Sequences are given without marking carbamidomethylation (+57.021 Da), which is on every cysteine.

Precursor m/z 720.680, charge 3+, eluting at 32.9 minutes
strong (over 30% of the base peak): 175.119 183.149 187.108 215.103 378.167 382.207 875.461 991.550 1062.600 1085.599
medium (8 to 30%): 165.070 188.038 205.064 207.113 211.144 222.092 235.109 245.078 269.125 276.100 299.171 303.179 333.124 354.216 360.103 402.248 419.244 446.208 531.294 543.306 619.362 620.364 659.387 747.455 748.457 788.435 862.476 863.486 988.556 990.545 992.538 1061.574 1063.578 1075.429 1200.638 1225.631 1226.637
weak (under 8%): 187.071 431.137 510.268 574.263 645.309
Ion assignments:
* 175.119 = y(1) +R
* 303.179 = y(2) +Q
* 402.248 = y(3) +V
* 531.294 = y(4) +E
* 659.387 = y(5) +K
* 788.435 = y(6) +E
* 875.461 = y(7) +S
* 988.556 = y(8) +I
* 1085.599 = y(9) +P
* 543.306 = y(9)++
* 1200.638 = y(10) +D
* 299.171 = b(4)
* 446.208 = b(5) +M(+15.99)
* 574.263 = b(6) +Q
* 645.309 = b(7) +A
* 1075.429 = b(11)
* 382.207 = b(5)-CH4SO
* 510.268 = b(6)-CH4SO
* 333.124 = int. GM(+15.99)Q
* 360.103 = int. DED
Possible sequences:
1) AGLGM(+15.99)QAADEDPISEKEVQR - almost certain
Formula: C88H146N26O35S; Monoisotopic mass: 2159.0165 Da; Matched intensity: 45%; Bond coverage: 14 of 19; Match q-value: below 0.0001; Measured neutral mass: 2159.018 Da; Order taken from the database: A1-G4, A8-E10
Further peaks fit a co-eluting peptide: DVYAQDKTVIMR (2+, m/z 719.87): b(2) 215.103, b(3) 378.167, y(3) 419.244, y(5) 619.362, y(6) 747.455, y(8) 990.545

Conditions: The biological material was derived from Microbacterium sp. Experimental condition: strain: HG3. Cleavage enzyme: trypsin. The mass spectrometer used for acquisition was Q Exactive HF.